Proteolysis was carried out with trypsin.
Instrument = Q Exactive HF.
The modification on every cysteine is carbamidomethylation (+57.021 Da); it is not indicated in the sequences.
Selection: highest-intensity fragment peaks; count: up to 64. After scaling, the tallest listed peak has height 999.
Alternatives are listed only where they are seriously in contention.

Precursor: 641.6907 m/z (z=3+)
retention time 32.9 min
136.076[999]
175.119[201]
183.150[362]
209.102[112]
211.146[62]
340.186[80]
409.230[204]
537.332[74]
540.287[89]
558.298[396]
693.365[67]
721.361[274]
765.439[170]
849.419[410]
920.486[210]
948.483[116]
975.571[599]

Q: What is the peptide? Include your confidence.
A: RVGGSTYQVPIEVKPHR [99%]

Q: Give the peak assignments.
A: [(175.119, "y1"), (409.230, "y3"), (765.439, "y6"), (975.571, "y8"), (558.298, "b6"), (721.361, "b7"), (849.419, "b8"), (948.483, "b9"), (540.287, "b6-H2O"), (693.365, "a7"), (340.186, "int PIE"), (136.076, "immonium Y")]

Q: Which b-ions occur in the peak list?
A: b6, b7, b8 and b9.

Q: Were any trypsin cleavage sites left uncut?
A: missed=1; after R1.